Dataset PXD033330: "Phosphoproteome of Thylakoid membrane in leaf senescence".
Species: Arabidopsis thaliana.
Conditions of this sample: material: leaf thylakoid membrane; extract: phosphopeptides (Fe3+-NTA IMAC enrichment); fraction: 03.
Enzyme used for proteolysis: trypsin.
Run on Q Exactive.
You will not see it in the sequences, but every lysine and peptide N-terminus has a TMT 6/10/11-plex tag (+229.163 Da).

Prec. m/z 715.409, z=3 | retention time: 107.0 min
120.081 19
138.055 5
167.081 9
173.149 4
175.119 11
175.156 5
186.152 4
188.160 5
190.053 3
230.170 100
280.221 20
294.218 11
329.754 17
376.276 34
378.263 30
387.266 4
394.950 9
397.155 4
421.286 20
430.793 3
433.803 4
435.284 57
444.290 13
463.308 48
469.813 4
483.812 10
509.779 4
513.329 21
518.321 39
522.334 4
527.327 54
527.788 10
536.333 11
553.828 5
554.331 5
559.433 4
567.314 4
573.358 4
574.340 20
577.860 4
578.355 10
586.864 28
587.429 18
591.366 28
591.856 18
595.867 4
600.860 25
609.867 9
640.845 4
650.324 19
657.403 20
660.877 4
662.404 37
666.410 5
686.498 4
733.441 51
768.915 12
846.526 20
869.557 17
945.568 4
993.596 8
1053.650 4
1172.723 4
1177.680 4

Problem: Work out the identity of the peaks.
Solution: 376.276 is y1+, 463.308 is y2+, 591.366 is y3+, 662.404 is y4+, 733.441 is y5+, 846.526 is y6+, 993.596 is y7+, 1177.680 is y9+, 587.429 is b1+, 294.218 is b1++, 686.498 is b2+, 573.358 is y3-H2O+, 574.340 is y3-NH3+, 378.263 is b3-H3PO4++, 869.557 is b4-H3PO4+, 435.284 is b4-H3PO4++, 483.812 is b5-H3PO4++, 1053.650 is b6-H3PO4+, 527.327 is b6-H3PO4++, 567.314 is b6-H2O++, 600.860 is b7-H3PO4++, 640.845 is b7-H2O++, 657.403 is b8-H3PO4++, 768.915 is b10-NH3++, 559.433 is a1+, 120.081 is Imm-F, 230.170 is tag ion

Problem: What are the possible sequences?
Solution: KVS(+79.97)NPSFIAAQSK
Certainty: high, 99%